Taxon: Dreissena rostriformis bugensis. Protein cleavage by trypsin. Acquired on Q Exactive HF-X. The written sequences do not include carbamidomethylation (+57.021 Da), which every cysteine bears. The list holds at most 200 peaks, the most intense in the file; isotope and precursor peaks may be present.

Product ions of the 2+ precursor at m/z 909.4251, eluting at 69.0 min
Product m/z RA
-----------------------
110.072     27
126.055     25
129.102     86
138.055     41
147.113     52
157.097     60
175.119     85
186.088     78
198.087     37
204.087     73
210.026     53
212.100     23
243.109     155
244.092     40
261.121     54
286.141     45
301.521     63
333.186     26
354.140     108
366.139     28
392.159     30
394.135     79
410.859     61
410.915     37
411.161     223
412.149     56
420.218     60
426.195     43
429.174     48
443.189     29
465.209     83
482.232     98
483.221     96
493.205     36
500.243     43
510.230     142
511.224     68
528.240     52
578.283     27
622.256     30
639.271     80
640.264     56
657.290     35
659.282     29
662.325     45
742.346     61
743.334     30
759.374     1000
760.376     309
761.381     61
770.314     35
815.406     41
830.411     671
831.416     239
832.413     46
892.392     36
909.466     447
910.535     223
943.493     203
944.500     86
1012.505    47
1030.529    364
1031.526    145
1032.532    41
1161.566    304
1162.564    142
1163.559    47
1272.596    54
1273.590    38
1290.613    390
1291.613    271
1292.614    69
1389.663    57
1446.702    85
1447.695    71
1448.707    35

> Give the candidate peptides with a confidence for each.
EGGQGVEMSIAPGNASSAR (firm)

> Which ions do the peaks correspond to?
129.102 = internal-GV-CO; 157.097 = internal-GV; 175.119 = y1; 186.088 = internal-GQ; 243.109 = internal-GGQ; 244.092 = b3; 286.141 = internal-GVE; 333.186 = y3; 354.140 = b4-H2O; 411.161 = b5-H2O; 412.149 = b5-NH3; 420.218 = y4; 429.174 = b5; 500.243 = a6; 510.230 = b6-H2O; 528.240 = b6; 639.271 = b7-H2O; 640.264 = b7-NH3; 657.290 = b7; 662.325 = y7; 742.346 = y8-NH3; 759.374 = y8; 760.376 = y8 iso1; 761.381 = y8 iso2; 770.314 = b8-H2O; 830.411 = y9; 831.416 = y9 iso1; 832.413 = y9 iso2; 943.493 = y10; 944.500 = y10 iso1; 1012.505 = y11-H2O; 1030.529 = y11; 1031.526 = y11 iso1; 1032.532 = y11 iso2; 1161.566 = y12; 1162.564 = y12 iso1; 1163.559 = y12 iso2; 1272.596 = y13-H2O; 1273.590 = y13-H2O iso1; 1290.613 = y13; 1291.613 = y13 iso1; 1292.614 = y13 iso2; 1389.663 = y14; 1446.702 = y15; 1447.695 = y15 iso1; 1448.707 = y15 iso2

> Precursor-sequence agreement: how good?
Since the calculated m/z is 909.4260, the error works out to -0.9 ppm.

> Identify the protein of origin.
PCI domain-containing protein (DPMN_026944, A0A9D4LW45, Dreissena polymorpha), residues 248 to 266.

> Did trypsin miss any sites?
Zero.